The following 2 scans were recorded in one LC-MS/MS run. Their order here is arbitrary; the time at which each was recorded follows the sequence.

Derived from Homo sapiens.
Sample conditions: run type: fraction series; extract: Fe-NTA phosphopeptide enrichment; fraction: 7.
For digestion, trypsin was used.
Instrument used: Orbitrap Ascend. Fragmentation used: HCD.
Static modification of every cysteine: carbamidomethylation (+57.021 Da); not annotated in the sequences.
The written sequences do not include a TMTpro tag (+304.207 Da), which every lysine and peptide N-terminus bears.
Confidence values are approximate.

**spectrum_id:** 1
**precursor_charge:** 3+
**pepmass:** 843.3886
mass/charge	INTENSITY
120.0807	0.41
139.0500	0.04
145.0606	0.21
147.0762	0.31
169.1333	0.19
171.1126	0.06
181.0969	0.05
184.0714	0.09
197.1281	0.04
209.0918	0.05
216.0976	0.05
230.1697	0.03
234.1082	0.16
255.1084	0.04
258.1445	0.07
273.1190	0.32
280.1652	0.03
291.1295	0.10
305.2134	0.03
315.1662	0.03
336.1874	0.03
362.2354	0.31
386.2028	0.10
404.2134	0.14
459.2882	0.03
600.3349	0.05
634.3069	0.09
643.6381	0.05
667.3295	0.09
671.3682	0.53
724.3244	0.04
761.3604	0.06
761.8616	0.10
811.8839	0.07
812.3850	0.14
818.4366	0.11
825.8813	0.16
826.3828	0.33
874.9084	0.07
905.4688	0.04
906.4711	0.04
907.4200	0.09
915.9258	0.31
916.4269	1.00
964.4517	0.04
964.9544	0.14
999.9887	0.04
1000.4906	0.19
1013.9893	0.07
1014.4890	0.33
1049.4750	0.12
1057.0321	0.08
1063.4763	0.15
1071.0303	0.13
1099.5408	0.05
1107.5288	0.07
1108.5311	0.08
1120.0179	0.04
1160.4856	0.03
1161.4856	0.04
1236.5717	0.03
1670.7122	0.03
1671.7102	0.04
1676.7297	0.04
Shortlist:
  GPPDFSSDEEREPT[Phospho]PVLGSGA | 99%
Marked peaks: 120.0807 [immonium F] | 145.0606 [internal-GS] | 147.0762 [y2] | 169.1333 [internal-PV-28] | 171.1126 [internal-LG] | 197.1281 [internal-PV] | 216.0976 [y3-18] | 234.1082 [y3] | 258.1445 [internal-LGS] | 273.1190 [y4-18] | 291.1295 [y4] | 305.2134 [tag ion] | 315.1662 [internal-LGSG] | 362.2354 [b1] | 386.2028 [y5-18] | 404.2134 [y5] | 459.2882 [b2] | 600.3349 [y7] | 671.3682 [b4] | 761.3604 [b11^2+] | 761.8616 [b11^2+ isotope] | 818.4366 [b5] | 825.8813 [b12^2+] | 905.4688 [b6] | 906.4711 [b6 isotope] | 915.9258 [b14-98^2+] | 964.4517 [b15-98^2+] | 1013.9893 [b16-98^2+] | 1107.5288 [b8] | 1108.5311 [b8 isotope] | 1236.5717 [b9]
RT (min): 47.9

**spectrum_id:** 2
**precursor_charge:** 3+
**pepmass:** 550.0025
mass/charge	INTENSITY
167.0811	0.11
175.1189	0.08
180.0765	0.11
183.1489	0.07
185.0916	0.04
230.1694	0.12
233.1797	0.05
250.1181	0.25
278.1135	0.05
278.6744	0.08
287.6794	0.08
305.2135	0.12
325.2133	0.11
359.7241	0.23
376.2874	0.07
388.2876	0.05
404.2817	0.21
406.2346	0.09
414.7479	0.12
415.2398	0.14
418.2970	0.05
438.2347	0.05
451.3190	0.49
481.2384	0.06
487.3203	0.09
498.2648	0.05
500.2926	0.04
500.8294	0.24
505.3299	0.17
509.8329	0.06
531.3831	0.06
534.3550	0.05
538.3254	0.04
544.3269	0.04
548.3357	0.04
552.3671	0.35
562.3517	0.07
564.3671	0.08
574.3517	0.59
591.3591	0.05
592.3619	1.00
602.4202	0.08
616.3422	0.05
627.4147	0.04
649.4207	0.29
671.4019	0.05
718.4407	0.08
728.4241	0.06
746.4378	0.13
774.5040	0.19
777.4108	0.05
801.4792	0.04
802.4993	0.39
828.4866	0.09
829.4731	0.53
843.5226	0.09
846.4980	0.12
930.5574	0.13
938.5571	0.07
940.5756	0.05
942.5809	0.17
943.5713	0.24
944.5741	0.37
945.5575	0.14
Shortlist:
  VTSPLQS[Dehydrated]PTK | 90%
Marked peaks: 167.0811 [internal-S[Dehydrated]P] | 185.0916 [internal-SP] | 305.2135 [tag ion] | 325.2133 [y3^2+] | 359.7241 [y4^2+] | 376.2874 [a1] | 404.2817 [b1] | 414.7479 [y5-18^2+] | 415.2398 [y5-17^2+] | 451.3190 [y1] | 487.3203 [b2-18] | 505.3299 [b2] | 534.3550 [y2-18] | 544.3269 [precursor-17^3+] | 552.3671 [y2] | 564.3671 [a3] | 574.3517 [b3-18] | 592.3619 [b3] | 649.4207 [y3] | 671.4019 [b4-18] | 718.4407 [y4] | 774.5040 [a5] | 802.4993 [b5] | 828.4866 [y5-18] | 829.4731 [y5-17] | 846.4980 [y5] | 930.5574 [b6]
RT (min): 45.2